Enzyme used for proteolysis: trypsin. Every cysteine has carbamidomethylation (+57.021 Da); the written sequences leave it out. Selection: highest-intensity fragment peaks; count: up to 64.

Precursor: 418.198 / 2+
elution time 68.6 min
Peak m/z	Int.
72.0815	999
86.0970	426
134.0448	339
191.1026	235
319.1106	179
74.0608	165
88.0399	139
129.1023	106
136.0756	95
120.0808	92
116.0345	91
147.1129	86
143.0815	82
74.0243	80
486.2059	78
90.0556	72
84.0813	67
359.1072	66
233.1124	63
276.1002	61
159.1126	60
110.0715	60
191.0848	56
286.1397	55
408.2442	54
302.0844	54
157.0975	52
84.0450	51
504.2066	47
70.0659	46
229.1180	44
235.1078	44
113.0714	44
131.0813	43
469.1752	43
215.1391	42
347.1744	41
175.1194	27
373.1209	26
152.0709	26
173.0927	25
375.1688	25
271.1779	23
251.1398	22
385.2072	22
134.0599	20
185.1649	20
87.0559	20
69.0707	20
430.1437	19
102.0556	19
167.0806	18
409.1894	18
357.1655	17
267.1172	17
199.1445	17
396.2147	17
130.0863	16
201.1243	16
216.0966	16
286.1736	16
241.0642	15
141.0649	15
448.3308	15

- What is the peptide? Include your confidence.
  SMGVEVVD (confidence 98%)

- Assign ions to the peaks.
  72.0815 [imm(V)], 134.0448 [y1], 88.0399 [imm(D)], 116.0345 [y1-H2O], 233.1124 [y2], 276.1002 [b3], 191.0848 [a2], 286.1397 [internal GVE], 84.0450 [imm(E-H2O)], 504.2066 [b5], 347.1744 [a4], 375.1688 [b4], 385.2072 [internal GVEV], 102.0556 [imm(E)], 409.1894 [precursor-H2O++]

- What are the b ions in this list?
  b3, b4 and b5.

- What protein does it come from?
  Large ribosomal subunit protein uL11 (rplK, P66052, Helicobacter pylori), residues 134 to 141.